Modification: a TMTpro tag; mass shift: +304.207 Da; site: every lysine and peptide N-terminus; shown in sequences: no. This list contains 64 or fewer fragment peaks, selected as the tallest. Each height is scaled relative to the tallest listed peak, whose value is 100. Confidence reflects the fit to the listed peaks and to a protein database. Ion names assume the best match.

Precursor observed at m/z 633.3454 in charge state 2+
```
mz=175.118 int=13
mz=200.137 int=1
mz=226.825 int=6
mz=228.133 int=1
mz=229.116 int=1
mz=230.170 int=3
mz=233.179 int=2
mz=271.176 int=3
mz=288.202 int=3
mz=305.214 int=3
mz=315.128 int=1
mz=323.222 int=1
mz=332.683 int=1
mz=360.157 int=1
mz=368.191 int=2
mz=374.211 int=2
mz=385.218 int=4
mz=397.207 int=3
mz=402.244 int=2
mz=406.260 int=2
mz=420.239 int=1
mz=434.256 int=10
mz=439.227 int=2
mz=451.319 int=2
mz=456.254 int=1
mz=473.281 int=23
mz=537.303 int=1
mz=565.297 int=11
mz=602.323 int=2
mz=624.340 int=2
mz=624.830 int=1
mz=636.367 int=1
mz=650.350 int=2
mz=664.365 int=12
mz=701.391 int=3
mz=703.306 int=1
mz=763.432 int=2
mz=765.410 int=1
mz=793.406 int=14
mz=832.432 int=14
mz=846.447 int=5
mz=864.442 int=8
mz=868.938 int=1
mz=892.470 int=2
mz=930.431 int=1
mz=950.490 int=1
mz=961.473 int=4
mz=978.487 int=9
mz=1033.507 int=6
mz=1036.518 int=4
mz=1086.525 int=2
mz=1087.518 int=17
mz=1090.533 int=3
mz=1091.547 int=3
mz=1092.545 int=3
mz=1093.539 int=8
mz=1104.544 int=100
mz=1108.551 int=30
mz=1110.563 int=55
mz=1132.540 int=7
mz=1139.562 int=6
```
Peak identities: 175.118 (y1+), 288.202 (y2+), 402.244 (y3+), 473.281 (y4+), 602.323 (y5+), 701.391 (y6+), 832.432 (y7+), 434.256 (b1+), 565.297 (b2+), 664.365 (b3+), 793.406 (b4+), 864.442 (b5+), 978.487 (b6+), 271.176 (y2-NH3+), 385.218 (y3-NH3+), 456.254 (y4-NH3+), 406.260 (a1+), 537.303 (a2+), 636.367 (a3+), 765.410 (a4+), 950.490 (a6+), 624.340 (p-H2O++), 624.830 (p-NH3++), 315.128 (EAN internal), 360.157 (MVE internal), 305.214 (tag ion)
Assignment: EMVEANLR
How sure: very high
Runners-up: nothing close
Modifications: only the fixed ones
Error: -0.6 ppm
Explained intensity: 34%
Bonds covered: 7 of 7
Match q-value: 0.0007
Neutral mass: 1264.676 Da
Residues the ladder does not order: none

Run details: Proteins were digested with trypsin. Mass spectrometer used: Orbitrap Fusion Lumos.